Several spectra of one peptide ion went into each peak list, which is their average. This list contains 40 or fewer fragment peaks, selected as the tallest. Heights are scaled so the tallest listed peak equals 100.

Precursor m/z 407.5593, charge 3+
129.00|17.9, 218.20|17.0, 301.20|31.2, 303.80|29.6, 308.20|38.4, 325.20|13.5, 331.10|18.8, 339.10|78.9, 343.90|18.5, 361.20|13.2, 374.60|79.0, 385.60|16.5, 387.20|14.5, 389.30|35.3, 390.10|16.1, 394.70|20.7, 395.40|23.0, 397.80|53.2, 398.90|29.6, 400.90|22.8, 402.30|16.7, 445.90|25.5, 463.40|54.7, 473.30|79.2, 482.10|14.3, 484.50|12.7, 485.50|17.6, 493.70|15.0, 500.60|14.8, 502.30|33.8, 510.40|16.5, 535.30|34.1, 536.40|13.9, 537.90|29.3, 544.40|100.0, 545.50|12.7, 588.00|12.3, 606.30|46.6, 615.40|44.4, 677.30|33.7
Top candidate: YASAAAAAAAALAK
Certainty: confident
Modifications: none | Molecular formula: C54H89N15O17 | Calculated mass: 1219.6561 Da | Share of listed intensity explained: 62% | Bond coverage: 8 of 13 | Order taken from the database: Y1-A6
Matched peaks:
y2 +AK	218.20
y3 +L	331.10
y4 +A	402.30
y5 +A	473.30
y6 +A	544.40
y7 +A	615.40
y7++	308.20
y8++ +A	343.90
b6	535.30
b7 +A	606.30
b7++	303.80
b8 +A	677.30
b8++	339.10
b9++ +A	374.60
b11++ +AA	445.90
b12++ +L	502.30
b13++ +A	537.90
b6 iso1	536.40
y6 iso1	545.50

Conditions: The sample under study is from Schizosaccharomyces pombe. The fragmentation method was CID. Expect fragment mass errors of up to 0.5 m/z.